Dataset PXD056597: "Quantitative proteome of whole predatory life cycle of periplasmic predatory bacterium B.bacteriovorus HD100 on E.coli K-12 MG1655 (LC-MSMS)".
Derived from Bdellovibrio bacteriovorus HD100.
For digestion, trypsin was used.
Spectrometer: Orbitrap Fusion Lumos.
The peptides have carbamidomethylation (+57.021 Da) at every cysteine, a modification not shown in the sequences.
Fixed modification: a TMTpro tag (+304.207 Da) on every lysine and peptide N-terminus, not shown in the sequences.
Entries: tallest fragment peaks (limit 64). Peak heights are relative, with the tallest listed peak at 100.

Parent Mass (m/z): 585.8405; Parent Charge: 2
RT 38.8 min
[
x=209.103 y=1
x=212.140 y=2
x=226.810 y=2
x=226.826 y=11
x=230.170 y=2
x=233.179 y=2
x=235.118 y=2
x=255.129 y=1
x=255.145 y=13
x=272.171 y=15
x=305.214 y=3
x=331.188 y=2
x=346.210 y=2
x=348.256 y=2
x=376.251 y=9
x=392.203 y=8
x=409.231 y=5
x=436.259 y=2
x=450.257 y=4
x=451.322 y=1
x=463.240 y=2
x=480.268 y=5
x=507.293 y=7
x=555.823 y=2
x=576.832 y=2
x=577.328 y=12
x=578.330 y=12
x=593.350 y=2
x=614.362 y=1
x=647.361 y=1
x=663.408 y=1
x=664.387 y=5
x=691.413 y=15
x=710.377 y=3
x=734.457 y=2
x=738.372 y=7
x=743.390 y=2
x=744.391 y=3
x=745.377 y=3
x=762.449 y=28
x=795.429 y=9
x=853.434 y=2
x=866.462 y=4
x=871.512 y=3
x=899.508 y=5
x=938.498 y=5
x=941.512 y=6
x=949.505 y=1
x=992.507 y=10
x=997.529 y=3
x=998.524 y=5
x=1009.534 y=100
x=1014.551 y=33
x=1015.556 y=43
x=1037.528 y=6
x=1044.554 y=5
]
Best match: AMAIAHPR, 50% or AMALAHPR, 50%
Peak annotations, taking the likeliest candidate: {"y2-NH3": 255.145, "y2": 272.171, "tag ion": 305.214, "a1": 348.256, "b1": 376.251, "y3-NH3": 392.203, "y3": 409.231, "b6++": 450.257, "y4-NH3": 463.240, "y4": 480.268, "b2": 507.293, "parent-H2O++": 576.832, "parent-NH3++": 577.328, "b3": 578.330, "y5": 593.350, "y6-NH3": 647.361, "y6": 664.387, "b4": 691.413, "a5": 734.457, "b5": 762.449, "y7": 795.429, "a6": 871.512, "b6": 899.508}